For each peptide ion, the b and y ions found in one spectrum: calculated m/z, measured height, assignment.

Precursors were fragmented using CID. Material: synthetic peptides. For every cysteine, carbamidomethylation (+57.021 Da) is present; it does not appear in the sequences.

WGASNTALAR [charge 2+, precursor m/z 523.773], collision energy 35
BEGIN PEAKS
	175.119(140) [y_1]
	244.108(410) [b_2]
	246.156(410) [y_2]
	315.145(440) [b_3]
	359.240(490) [y_3]
	402.177(140) [b_4]
	430.277(689) [y_4]
	516.220(639) [b_5]
	531.325(559) [y_5]
	617.268(50) [b_6]
	645.368(480) [y_6]
	688.305(40) [b_7]
	732.400(999) [y_7]
	801.389(70) [b_8]
	803.437(639) [y_8]
	860.458(559) [y_9]
	872.426(60) [b_9]
END PEAKS

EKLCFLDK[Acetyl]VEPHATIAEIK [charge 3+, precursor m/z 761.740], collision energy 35
BEGIN PEAKS
	258.145(30) [b_2]
	260.197(190) [y_2]
	337.708(20) [y_6 2+]
	371.229(130) [b_3]
	373.226(50) [y_7 2+]
	389.239(30) [y_3]
	396.210(10) [b_6 2+]
	441.756(60) [y_8 2+]
	460.277(70) [y_4]
	490.282(340) [y_9 2+]
	531.260(50) [b_4]
	538.776(20) [b_8 2+]
	554.803(90) [y_10 2+]
	573.361(80) [y_5]
	588.310(60) [b_9 2+]
	604.338(50) [y_11 2+]
	652.831(50) [b_10 2+]
	674.408(130) [y_6]
	678.328(60) [b_5]
	689.390(579) [y_12 2+]
	701.358(20) [b_11 2+]
	745.445(190) [y_7]
	746.904(400) [y_13 2+]
	769.887(30) [b_12 2+]
	791.412(60) [b_6]
	803.446(270) [y_14 2+]
	805.406(130) [b_13 2+]
	855.930(30) [b_14 2+]
	876.980(519) [y_15 2+]
	882.504(310) [y_8]
	906.439(120) [b_7]
	912.472(120) [b_15 2+]
	947.990(210) [b_16 2+]
	956.995(549) [y_16 2+]
	979.557(360) [y_9]
	1012.512(859) [b_17 2+]
	1013.538(999) [y_17 2+]
	1069.054(340) [b_18 2+]
	1076.544(60) [b_8]
	1077.585(60) [y_18 2+]
	1108.600(160) [y_10]
	1175.613(50) [b_9]
	1207.668(30) [y_11]
	1304.656(90) [b_10]
	1377.774(30) [y_12]
END PEAKS

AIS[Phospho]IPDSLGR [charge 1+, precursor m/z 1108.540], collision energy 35
BEGIN PEAKS
	345.224(10) [y_3]
	432.257(420) [y_4]
	547.283(10) [y_5]
	644.336(999) [y_6]
	757.420(509) [y_7]
	924.419(100) [y_8]
	934.428(10) [b_9]
	1037.503(30) [y_9]
END PEAKS

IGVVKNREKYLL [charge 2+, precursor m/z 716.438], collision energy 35
BEGIN PEAKS
	245.186(20) [y_2]
	270.181(50) [b_3]
	369.250(60) [b_4]
	408.249(20) [y_3]
	448.769(10) [b_8 2+]
	497.345(30) [b_5]
	512.817(190) [b_9 2+]
	532.317(30) [y_8 2+]
	536.344(80) [y_4]
	581.851(210) [y_9 2+]
	594.348(320) [b_10 2+]
	611.388(30) [b_6]
	631.385(90) [y_10 2+]
	650.890(999) [b_11 2+]
	659.896(450) [y_11 2+]
	665.387(40) [y_5]
	767.489(20) [b_7]
	821.488(70) [y_6]
	896.531(80) [b_8]
	935.531(180) [y_7]
	1024.626(130) [b_9]
	1063.626(90) [y_8]
	1162.694(30) [y_9]
	1187.690(20) [b_10]
END PEAKS

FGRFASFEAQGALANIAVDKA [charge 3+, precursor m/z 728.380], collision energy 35
BEGIN PEAKS
	333.177(70) [y_3]
	432.245(93) [y_4]
	503.282(70) [y_5]
	507.246(46) [b_9 2+]
	571.275(163) [b_10 2+]
	599.786(70) [b_11 2+]
	616.366(46) [y_6]
	621.346(46) [y_13 2+]
	635.304(186) [b_12 2+]
	666.336(46) [b_6]
	691.846(186) [b_13 2+]
	784.386(70) [b_15 2+]
	801.446(163) [y_8]
	802.918(93) [y_16 2+]
	813.404(46) [b_7]
	840.928(186) [b_16 2+]
	876.447(465) [b_17 2+]
	911.970(46) [y_18 2+]
	914.531(93) [y_9]
	925.981(929) [b_18 2+]
	942.447(23) [b_8]
	983.495(999) [b_19 2+]
	985.568(46) [y_10]
	1013.484(46) [b_9]
	1042.589(70) [y_11]
	1047.542(46) [b_20 2+]
END PEAKS

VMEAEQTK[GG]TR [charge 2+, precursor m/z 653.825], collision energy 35
BEGIN PEAKS
	231.116(260) [b_2]
	276.167(360) [y_2]
	360.159(230) [b_3]
	431.196(220) [b_4]
	438.730(20) [y_6 2+]
	474.249(90) [y_7 2+]
	516.245(10) [b_8 2+]
	518.305(529) [y_3]
	538.770(879) [y_8 2+]
	560.238(240) [b_5]
	566.769(20) [b_9 2+]
	604.290(450) [y_9 2+]
	619.352(749) [y_4]
	688.297(200) [b_6]
	747.411(999) [y_5]
	789.345(100) [b_7]
	876.453(789) [y_6]
	947.490(889) [y_7]
	1031.483(260) [b_8]
	1076.533(629) [y_8]
	1132.530(100) [b_9]
	1207.574(20) [y_9]
END PEAKS

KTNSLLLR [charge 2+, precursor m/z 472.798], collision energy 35
BEGIN PEAKS
	175.119(70) [y_1]
	230.150(40) [b_2]
	288.203(40) [y_2]
	401.287(120) [y_3]
	408.751(20) [y_7 2+]
	431.225(20) [b_4]
	514.371(80) [y_4]
	544.309(20) [b_5]
	601.403(140) [y_5]
	657.393(40) [b_6]
	715.446(519) [y_6]
	770.477(70) [b_7]
	816.494(999) [y_7]
END PEAKS

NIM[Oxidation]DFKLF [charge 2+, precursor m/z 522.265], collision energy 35
BEGIN PEAKS
	166.086(170) [y_1]
	228.134(230) [b_2]
	279.170(180) [y_2]
	375.170(180) [b_3]
	383.184(30) [b_6 2+]
	407.265(130) [y_3]
	408.702(90) [y_6 2+]
	439.726(120) [b_7 2+]
	465.244(190) [y_7 2+]
	490.197(180) [b_4]
	554.334(80) [y_4]
	637.265(190) [b_5]
	669.361(250) [y_5]
	765.360(190) [b_6]
	816.396(999) [y_6]
	878.444(519) [b_7]
	929.480(10) [y_7]
END PEAKS